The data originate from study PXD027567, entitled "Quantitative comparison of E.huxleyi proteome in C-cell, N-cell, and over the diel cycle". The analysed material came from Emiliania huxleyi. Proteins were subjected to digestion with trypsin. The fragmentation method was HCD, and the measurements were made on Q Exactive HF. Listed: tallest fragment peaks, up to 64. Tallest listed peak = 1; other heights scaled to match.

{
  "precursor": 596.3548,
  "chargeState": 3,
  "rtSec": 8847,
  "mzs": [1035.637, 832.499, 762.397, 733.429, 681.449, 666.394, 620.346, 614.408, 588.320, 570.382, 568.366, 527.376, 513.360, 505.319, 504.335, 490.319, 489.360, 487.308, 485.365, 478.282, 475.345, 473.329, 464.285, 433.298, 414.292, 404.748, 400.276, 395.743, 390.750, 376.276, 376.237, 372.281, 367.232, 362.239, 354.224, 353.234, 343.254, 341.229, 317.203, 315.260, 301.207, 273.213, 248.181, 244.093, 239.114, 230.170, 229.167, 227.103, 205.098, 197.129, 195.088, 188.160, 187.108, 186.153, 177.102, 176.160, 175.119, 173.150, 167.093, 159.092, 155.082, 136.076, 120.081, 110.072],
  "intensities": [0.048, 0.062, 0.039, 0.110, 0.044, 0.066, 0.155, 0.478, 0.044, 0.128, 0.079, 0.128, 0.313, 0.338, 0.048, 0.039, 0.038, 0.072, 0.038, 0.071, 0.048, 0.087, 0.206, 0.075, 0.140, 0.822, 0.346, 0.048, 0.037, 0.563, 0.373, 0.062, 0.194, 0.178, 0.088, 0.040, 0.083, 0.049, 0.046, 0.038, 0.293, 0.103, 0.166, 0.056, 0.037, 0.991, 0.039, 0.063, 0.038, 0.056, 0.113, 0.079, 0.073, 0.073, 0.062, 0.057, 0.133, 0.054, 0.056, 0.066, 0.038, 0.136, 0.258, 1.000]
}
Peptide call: (+229.16)-AVLTHGFVLDEK(+229.16)
How sure: 0.99
Modifications: a TMT 6/10/11-plex tag on the N-terminus and a TMT 6/10/11-plex tag on K12
Calculated monoisotopic mass: 1786.0395 Da
Mass error: +1.7 ppm
Intensity explained: 71%
Bond coverage: 11 of 11
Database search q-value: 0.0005
Residues whose order the peaks leave open: none
Assignments: 110.072 immonium H, 230.170 tag ion, 404.748 b6^2+, 376.276 y1, 614.408 b4, 376.237 b5^2+, 400.276 b2, 505.319 y2, 513.360 b3, 301.207 b1, 120.081 immonium F, 367.232 b5-H2O^2+, 620.346 y3, 195.088 int(HG), 733.429 y4, 273.213 a1, 487.308 y2-H2O, 478.282 b7^2+, 177.102 int(GF-CO), 832.499 y5, 372.281 a2, 167.093 int(HG-CO), 395.743 b6-H2O^2+, 205.098 int(GF), 485.365 a3, 239.114 int(TH)